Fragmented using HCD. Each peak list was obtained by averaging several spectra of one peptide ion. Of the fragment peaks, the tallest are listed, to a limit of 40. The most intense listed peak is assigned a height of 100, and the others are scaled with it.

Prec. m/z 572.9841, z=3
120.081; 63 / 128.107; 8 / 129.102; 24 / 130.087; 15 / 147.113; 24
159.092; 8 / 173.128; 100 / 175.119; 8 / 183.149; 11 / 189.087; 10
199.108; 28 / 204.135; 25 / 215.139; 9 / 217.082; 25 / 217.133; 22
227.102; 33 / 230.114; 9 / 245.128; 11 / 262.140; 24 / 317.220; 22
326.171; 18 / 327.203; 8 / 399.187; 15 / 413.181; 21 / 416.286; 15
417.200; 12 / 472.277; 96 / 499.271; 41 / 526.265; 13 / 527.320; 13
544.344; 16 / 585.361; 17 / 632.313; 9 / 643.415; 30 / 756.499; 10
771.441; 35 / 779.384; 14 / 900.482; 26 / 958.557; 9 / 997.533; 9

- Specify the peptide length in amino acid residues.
  16 residues in total.

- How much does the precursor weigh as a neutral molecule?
  1715.930 Da, obtained as 3 × (m/z − 1.00728).

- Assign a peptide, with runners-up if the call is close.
  SISEITQDSLVQVLGK (confidence 0.99)

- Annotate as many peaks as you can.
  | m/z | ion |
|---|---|
| 147.11 | y1 |
| 204.14 | y2 |
| 317.22 | y3 |
| 416.29 | y4 |
| 544.34 | y5 |
| 643.42 | y6 |
| 756.50 | y7 |
| 958.56 | y9 |
| 417.20 | b4 |
| 129.10 | y1-H2O |
| 130.09 | y1-NH3 |
| 527.32 | y5-NH3 |
| 399.19 | b4-H2O |
| 173.13 | a2 |
| 327.20 | internal-VQV |

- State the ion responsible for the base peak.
  The peak at m/z 173.128 is a2: the first 2 residues (SI), charge 1+, minus CO.

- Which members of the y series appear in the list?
  y1, y2, y3, y4, y5, y6, y7 and y9.

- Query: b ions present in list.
  b4.